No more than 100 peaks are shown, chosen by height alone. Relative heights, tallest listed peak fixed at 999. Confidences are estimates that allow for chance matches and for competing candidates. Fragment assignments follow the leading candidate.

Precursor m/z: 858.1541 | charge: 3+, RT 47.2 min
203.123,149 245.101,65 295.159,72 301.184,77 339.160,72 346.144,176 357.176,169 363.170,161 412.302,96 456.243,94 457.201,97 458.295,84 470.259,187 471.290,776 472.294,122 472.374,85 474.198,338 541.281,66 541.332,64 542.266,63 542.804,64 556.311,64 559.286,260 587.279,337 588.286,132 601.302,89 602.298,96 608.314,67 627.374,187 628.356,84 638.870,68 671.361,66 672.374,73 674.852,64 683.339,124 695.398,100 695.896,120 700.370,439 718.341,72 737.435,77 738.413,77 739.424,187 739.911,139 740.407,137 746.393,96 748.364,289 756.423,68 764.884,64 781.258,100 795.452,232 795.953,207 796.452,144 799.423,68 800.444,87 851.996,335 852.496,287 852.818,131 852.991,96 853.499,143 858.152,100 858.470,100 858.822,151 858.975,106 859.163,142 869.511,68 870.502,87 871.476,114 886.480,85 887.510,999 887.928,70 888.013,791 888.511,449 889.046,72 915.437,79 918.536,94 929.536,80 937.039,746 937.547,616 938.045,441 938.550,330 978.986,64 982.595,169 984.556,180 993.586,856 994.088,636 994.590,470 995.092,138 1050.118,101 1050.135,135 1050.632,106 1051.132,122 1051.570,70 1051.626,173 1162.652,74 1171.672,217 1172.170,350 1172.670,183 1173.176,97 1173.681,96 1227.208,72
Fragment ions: 471.290: y5+, 627.374: y7+ +GV, 756.423: y8+ +E, 869.511: y9+ +L, 982.595: y10+ +L, 541.332: y11++ +V, 695.398: y14++ +NGH, 795.452: y16++ +LS, 851.996: y17++ +I, 887.510: y18++ +A, 937.039: y19++ +V, 993.586: y20++ +L, 1050.135: y21++ +L, 1171.672: y23++ +DQ, 346.144: b3+ +MVD, 474.198: b4+ +Q, 587.279: b5+ +L, 700.370: b6+ +L, 799.423: b7+ +V, 746.393: b14++, 1051.570: b20++, 738.413: y8-H2O+, 1162.652: y23-H2O++, 683.339: b6-NH3+, 203.123: a2+, 559.286: a5+, 672.374: a6+, 858.152: precursor+++, 357.176: int(DQL), 456.243: int(VDQL), 470.259: int(DQLL), 472.294: y5+ isotope, 588.286: b5+ isotope, 695.896: y14++ isotope, 795.953: y16++ isotope, 796.452: y16++ 2nd isotope, 852.496: y17++ isotope, 852.991: y17++ 2nd isotope, 853.499: y17++ 3rd isotope, 888.013: y18++ isotope, 888.511: y18++ 2nd isotope, 937.547: y19++ isotope, 938.045: y19++ 2nd isotope, 938.550: y19++ 3rd isotope, 994.088: y20++ isotope, 994.590: y20++ 2nd isotope, 995.092: y20++ 3rd isotope, 1050.632: y21++ isotope, 1051.132: y21++ 2nd isotope, 1051.626: y21++ 3rd isotope, 1172.170: y23++ isotope, 1172.670: y23++ 2nd isotope, 1173.176: y23++ 3rd isotope
Putative peptide: MVDQLLVAILSNGHVLLEGVPGVAK
ID confidence: high
Chemical formula: C116H198N30O33S
Theoretical neutral mass: 2571.4458 Da
Precursor mass error: -2.1 ppm
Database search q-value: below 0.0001
Observed mass: 2571.440 Da

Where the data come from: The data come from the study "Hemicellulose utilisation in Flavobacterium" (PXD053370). Origin (species): Flavobacterium sp. F52. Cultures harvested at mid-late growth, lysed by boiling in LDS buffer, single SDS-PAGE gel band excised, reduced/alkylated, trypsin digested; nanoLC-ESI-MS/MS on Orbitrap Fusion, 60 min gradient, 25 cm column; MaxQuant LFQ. Sample details: strain: DSM2064 (UW101); material: whole cells; medium: minimal A medium with glucose. Proteins were cut into peptides with trypsin. These spectra were measured on Orbitrap Fusion.